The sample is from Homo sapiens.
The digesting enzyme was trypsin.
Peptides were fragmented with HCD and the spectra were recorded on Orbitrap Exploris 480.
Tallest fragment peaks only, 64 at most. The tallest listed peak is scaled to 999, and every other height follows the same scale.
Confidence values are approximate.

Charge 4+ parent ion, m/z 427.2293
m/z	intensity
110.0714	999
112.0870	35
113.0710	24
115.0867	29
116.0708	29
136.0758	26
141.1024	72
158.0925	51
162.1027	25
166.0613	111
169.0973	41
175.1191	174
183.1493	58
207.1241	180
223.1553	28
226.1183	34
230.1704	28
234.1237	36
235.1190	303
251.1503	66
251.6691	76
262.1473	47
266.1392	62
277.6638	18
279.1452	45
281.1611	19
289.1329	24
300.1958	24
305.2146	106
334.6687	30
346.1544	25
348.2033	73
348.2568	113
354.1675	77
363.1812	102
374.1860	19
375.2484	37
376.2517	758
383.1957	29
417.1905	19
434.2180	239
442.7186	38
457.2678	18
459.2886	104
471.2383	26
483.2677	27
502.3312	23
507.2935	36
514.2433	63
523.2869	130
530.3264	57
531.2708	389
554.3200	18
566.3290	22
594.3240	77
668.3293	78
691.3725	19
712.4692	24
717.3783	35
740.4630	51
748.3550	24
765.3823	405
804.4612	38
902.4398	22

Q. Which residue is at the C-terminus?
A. R (arginine).

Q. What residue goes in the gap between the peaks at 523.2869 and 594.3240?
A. A gap of 71.0371 fits alanine (A), residue mass 71.0371.

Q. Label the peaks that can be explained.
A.
Imm-H 110.07
Imm-R-NH3 112.09
internal AP-CO 141.10
y1-NH3 158.09
internal AP 169.10
y1 175.12
internal HP-CO 207.12
internal LH-CO 223.16
internal PAG 226.12
internal HP 235.12
internal LH 251.15
y5 2+ 266.14
y2-NH3 289.13
intact tag 305.21
y6 2+ 334.67
y3-NH3 346.15
internal PLH 348.20
a1 348.26
y3 363.18
b1 376.25
y7 2+ 383.20
y4-NH3 417.19
y4 434.22
b2-CH4SO 459.29
y5-NH3 514.24
b2 523.29
b3-CH4SO 530.33
y5 531.27
a3 566.33
b3 594.32
y6 668.33
b4 691.37
b5-CH4SO 740.46
y7-NH3 748.36
y7 765.38
b5 804.46
y8 902.44

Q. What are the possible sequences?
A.
#1 [+304.2071]-AM[+15.9949]APLHPHPAGMR (near certain)

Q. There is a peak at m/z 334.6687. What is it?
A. The signal at m/z 334.6687 corresponds to y6 2+, namely the last 6 residues (HPAGMR), charge 2+.